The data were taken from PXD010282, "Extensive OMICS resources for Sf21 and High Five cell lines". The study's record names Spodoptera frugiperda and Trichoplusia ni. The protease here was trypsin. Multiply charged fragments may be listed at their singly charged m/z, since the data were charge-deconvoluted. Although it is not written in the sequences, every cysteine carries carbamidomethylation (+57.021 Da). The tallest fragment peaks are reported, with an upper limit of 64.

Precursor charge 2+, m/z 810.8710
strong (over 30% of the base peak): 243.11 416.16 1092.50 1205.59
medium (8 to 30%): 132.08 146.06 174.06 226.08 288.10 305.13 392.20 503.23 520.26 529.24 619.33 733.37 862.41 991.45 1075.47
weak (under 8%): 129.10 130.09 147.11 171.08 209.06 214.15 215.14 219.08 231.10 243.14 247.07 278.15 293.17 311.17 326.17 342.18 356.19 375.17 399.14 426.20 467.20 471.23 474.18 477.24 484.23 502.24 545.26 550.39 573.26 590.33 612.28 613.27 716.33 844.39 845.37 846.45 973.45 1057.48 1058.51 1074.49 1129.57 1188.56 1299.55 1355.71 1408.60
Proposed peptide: [Acetyl]-MNQITEENVQNMK - high
PTMs: acetylation on the N-terminus
Theoretical neutral mass: 1619.7283 Da
Bond coverage: 12 of 12
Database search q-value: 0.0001
From protein: N-terminal methionine N(alpha)-acetyltransferase NatC (LOC113495848, A0A7E5VQM8)
Residues: 1-13
Species: Trichoplusia ni
Stretches of unproven order: none
Annotation: 129.10 is y1-18 | 130.09 is y1-17 | 146.06 is a1 | 147.11 is y1 | 174.06 is b1 | 215.14 is IT internal | 231.10 is TE internal | 243.11 is NQ internal | 278.15 is y2 | 288.10 is b2 | 342.18 is NVQ internal | 356.19 is NQI internal | 375.17 is y3-17 | 392.20 is y3 | 399.14 is b3-17 | 416.16 is b3 | 474.18 is TEEN internal | 502.24 is y4-18 | 503.23 is y4-17 | 520.26 is y4 | 529.24 is b4 | 612.28 is b5-18 | 613.27 is b5-17 | 619.33 is y5 | 716.33 is y6-17 | 733.37 is y6 | 844.39 is y7-18 | 862.41 is y7 | 973.45 is y8-18 | 991.45 is y8 | 1074.49 is y9-18 | 1075.47 is y9-17 | 1092.50 is y9 | 1188.56 is y10-17 | 1205.59 is y10